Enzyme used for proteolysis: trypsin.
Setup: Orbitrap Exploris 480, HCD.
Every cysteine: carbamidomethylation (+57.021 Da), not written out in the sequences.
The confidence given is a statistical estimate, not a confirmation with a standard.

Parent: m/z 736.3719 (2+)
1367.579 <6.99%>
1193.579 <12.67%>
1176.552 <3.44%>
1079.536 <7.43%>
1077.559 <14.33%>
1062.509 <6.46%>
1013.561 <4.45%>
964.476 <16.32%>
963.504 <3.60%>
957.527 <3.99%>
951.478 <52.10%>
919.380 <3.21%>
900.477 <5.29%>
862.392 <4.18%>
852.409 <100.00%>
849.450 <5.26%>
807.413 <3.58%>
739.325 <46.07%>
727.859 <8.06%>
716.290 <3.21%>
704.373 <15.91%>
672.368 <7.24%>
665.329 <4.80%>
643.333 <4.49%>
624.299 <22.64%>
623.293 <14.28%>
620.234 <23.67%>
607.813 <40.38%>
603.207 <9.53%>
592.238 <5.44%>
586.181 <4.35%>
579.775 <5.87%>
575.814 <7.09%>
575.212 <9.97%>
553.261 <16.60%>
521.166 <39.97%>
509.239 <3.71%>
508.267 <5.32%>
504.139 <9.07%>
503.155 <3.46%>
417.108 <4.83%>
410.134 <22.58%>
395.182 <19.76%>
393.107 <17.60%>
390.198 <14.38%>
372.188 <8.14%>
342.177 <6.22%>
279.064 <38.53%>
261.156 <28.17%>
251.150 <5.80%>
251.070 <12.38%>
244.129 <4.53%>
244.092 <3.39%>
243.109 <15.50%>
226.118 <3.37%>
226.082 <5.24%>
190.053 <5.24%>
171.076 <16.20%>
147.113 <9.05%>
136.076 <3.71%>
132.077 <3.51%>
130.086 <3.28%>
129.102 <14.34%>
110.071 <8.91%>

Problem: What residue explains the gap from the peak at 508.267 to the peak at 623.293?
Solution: The spacing comes out at 115.026. That corresponds to aspartate (D), residue mass 115.027.

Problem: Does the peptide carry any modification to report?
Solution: Yes, record oxidation on M10.

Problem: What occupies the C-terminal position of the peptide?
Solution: Lysine (K)

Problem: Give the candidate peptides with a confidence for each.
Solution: WAHLDIAGVM(+15.99)TNK, secure

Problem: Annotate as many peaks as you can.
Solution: 607.813 y_11++ | 261.156 y_2 | 395.182 b_3 | 964.476 y_9 | 704.373 precursor-CH4SO++ | 129.102 y_1-H2O | 1077.559 y_10 | 623.293 b_5 | 1193.579 b_11-H2O | 147.113 y_1 | 110.071 H immonium | 727.859 precursor-NH3++ | 672.368 y_7-CH4SO | 575.814 y_11-CH4SO++ | 508.267 b_4 | 900.477 y_9-CH4SO | 849.450 y_8 | 665.329 y_6 | 244.129 y_2-NH3 | 643.333 y_12++ | 1013.561 y_10-CH4SO | 509.239 y_4 | 963.504 b_9 | 807.413 b_7 | 130.086 y_1-NH3

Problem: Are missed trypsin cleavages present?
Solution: No, none.